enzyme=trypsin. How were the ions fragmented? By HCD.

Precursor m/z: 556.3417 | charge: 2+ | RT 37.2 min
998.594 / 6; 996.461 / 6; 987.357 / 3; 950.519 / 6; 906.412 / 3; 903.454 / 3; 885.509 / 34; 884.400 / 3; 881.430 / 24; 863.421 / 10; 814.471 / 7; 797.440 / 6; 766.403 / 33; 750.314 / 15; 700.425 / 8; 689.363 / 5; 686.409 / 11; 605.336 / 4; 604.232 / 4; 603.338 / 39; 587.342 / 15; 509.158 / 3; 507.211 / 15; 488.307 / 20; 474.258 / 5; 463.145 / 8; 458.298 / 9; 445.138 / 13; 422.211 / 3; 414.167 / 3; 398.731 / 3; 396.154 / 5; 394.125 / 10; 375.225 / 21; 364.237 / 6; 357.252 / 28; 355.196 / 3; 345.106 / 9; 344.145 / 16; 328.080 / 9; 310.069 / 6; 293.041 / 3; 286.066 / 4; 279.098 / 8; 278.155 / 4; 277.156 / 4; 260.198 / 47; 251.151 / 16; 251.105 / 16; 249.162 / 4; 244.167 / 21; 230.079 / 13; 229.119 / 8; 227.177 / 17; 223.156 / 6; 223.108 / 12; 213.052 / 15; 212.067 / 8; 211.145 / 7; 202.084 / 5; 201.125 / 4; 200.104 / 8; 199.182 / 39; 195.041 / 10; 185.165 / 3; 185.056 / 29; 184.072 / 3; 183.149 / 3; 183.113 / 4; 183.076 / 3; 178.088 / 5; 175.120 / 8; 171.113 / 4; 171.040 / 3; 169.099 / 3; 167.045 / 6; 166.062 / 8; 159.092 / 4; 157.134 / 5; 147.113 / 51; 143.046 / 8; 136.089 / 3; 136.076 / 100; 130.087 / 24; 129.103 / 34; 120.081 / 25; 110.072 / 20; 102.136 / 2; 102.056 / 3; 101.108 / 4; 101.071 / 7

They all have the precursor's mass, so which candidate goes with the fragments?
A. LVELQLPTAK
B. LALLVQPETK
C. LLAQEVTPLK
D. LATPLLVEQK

C, i.e. LLAQEVTPLK. Matched fragment ions of the b and y series: 2 for A, 4 for B, 9 for C and 2 for D.

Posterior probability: 98%
Interpreted peaks: 147.113 (y1), 260.198 (y2), 357.252 (y3), 458.298 (y4), 686.409 (y6), 814.471 (y7), 885.509 (y8), 998.594 (y9), 227.177 (b2), 129.103 (y1-H2O), 130.087 (y1-NH3), 797.440 (y7-NH3), 398.731 (y7-H2O(2+)), 199.182 (a2), 101.071 (imm Q), 101.108 (imm K), 102.056 (imm E)